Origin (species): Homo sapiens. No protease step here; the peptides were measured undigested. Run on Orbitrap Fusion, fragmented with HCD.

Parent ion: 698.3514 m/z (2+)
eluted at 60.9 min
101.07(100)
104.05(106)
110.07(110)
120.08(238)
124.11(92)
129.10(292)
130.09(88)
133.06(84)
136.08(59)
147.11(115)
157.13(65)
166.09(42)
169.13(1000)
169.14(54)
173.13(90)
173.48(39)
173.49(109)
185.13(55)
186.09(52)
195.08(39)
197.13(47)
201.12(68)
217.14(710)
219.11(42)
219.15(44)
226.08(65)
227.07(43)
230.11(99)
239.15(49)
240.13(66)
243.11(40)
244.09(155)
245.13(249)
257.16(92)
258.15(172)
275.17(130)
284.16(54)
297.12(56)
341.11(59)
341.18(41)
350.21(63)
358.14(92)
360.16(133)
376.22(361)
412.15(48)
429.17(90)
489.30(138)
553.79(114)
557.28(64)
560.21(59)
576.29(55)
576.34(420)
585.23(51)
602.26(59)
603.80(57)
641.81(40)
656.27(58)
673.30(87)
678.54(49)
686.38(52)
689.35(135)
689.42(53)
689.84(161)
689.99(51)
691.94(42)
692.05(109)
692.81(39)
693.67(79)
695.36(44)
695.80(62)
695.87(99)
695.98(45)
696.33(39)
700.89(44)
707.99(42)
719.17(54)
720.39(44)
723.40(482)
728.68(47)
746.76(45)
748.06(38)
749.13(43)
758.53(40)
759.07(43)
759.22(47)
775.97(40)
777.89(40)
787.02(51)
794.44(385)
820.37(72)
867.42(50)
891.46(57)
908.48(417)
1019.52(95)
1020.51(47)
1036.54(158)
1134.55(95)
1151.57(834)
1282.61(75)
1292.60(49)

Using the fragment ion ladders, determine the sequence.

The precursor has m/z 698.3514 and charge 2+, which gives a neutral mass of 1394.688 Da.

y ions: C-terminus first, starting mass water plus a proton (19.018):
y1 147.11: +128.09 = K
y2 275.17: +128.06 = Q
y3 376.22: +101.05 = T
y4 489.30: +113.08 = L/I
y5 576.34: +87.04 = S
y6 723.40: +147.06 = F
y7 794.44: +71.04 = A
y8 908.48: +114.04 = N
y9 1036.54: +128.06 = Q
y10 1151.57: +115.03 = D
y11 1282.61: +131.04 = M
What remains between the final y ion and the whole peptide (MH+)? 113.09 = L/I

b series, N-terminal end first, starting from the mass of a proton (1.007):
b2 245.13: +244.12 = a gap, perhaps F + P, or L/I + M
b3 360.16: +115.03 = D
b5 602.26: +242.10 = a gap, perhaps N + Q
b6 673.30: +71.04 = A
b7 820.37: +147.07 = F

The match is LMDQNAFSLTQK (calculated mass 1394.686 Da). Note that the steps do not separate L from I.

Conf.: 99%
Matched peaks: 147.11 y1, 275.17 y2, 376.22 y3, 489.30 y4, 576.34 y5, 723.40 y6, 794.44 y7, 908.48 y8, 1036.54 y9, 1151.57 y10, 576.29 y10^2, 1282.61 y11, 641.81 y11^2, 245.13 b2, 360.16 b3, 602.26 b5, 673.30 b6, 820.37 b7, 129.10 y1-18, 130.09 y1-17, 257.16 y2-18, 258.15 y2-17, 891.46 y8-17, 1019.52 y9-17, 1134.55 y10-17, 585.23 b5-17, 656.27 b6-17, 217.14 a2, 689.35 prec-18^2, 689.84 prec-17^2, 173.13 SL-28 internal, 186.09 NA internal, 201.12 SL internal, 219.11 AF internal, 230.11 TQ internal, 243.11 QN internal, 244.09 DQ internal, 358.14 DQN internal, 429.17 DQNA internal, 101.07 Q immonium, 104.05 M immonium, 120.08 F immonium